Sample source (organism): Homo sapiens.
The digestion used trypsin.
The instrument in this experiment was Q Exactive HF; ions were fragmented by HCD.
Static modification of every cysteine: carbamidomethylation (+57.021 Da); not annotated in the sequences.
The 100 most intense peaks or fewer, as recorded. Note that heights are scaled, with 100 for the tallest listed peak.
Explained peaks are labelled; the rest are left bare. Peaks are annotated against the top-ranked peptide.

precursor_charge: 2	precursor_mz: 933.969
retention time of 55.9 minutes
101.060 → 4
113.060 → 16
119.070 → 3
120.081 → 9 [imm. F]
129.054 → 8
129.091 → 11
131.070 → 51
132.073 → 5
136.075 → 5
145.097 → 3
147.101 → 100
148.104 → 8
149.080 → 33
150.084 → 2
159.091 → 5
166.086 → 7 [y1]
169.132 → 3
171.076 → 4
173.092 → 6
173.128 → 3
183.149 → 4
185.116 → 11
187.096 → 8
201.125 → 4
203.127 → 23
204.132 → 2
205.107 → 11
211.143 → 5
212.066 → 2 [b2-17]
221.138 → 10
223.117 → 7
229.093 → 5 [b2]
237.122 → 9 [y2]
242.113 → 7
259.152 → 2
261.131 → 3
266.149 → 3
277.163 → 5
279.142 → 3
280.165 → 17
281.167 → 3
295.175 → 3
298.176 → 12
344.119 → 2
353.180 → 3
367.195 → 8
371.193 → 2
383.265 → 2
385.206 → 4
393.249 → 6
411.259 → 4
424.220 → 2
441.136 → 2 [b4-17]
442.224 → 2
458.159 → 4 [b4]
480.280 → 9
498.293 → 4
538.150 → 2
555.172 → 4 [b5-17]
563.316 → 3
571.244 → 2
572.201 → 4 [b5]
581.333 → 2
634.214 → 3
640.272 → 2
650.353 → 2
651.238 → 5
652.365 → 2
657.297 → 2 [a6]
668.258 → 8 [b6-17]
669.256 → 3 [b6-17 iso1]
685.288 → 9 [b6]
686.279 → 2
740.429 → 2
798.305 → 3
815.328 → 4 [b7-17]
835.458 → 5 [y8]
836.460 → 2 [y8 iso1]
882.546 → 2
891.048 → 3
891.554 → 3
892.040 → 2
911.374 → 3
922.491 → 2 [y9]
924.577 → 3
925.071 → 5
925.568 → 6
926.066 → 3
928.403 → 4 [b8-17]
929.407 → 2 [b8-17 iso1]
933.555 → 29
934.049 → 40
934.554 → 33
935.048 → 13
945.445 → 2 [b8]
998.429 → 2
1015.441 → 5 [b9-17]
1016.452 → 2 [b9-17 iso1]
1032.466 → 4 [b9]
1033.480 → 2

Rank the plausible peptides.
NNNDNIFLSPLSISTAF [confident, 99%]

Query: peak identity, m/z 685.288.
At m/z 685.288: b6, corresponding to the first 6 residues (NNNDNI), charge 1+.

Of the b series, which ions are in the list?
b2, b4, b5, b6, b8 and b9.

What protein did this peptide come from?
Antithrombin-III (SERPINC1, P41361, Bos taurus), residues 104 to 120.

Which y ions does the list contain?
y1, y2, y8 and y9.